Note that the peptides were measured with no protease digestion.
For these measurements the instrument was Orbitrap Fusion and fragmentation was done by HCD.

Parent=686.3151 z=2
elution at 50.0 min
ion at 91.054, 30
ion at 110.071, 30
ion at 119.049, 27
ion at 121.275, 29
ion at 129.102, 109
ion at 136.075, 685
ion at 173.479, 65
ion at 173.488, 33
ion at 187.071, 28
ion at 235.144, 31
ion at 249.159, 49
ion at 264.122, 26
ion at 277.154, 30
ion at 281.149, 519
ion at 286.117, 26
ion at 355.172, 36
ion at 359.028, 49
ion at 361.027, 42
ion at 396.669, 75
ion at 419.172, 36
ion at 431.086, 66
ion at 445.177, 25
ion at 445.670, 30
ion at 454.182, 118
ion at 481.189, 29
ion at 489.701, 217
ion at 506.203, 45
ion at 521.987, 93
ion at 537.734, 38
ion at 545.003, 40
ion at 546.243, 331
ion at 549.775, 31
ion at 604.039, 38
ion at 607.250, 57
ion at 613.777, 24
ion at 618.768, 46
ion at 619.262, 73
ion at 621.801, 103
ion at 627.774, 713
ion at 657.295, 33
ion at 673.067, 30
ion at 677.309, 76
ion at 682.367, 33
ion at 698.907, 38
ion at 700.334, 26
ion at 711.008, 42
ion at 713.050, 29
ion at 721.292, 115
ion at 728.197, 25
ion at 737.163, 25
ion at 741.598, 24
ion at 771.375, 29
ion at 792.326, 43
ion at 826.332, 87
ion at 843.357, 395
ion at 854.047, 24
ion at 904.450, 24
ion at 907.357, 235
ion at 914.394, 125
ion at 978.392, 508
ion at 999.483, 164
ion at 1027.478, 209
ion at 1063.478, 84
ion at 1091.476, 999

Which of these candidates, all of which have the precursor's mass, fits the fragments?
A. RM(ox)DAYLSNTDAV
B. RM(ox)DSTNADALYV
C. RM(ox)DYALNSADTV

B. Matches (b and y ions) = 2 for A, 14 for B and 2 for C.

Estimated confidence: 99%
Identified fragments: 281.149 -> y2, 419.172 -> b3, 506.203 -> b4, 607.250 -> b5, 721.292 -> b6, 792.326 -> b7, 396.669 -> b7(2+), 907.357 -> b8, 454.182 -> b8(2+), 978.392 -> b9, 489.701 -> b9(2+), 1091.476 -> b10, 546.243 -> b10(2+), 627.774 -> b11(2+), 355.172 -> b3-CH4SO, 657.295 -> b6-CH4SO, 843.357 -> b8-CH4SO, 445.177 -> b8-H2O(2+), 445.670 -> b8-NH3(2+), 914.394 -> b9-CH4SO, 481.189 -> b9-NH3(2+), 1027.478 -> b10-CH4SO, 537.734 -> b10-NH3(2+), 618.768 -> b11-H2O(2+), 619.262 -> b11-NH3(2+), 1063.478 -> a10, 677.309 -> precursor-H2O(2+), 187.071 -> internal AD, 249.159 -> internal LY-CO, 277.154 -> internal LY, 136.075 -> imm. Y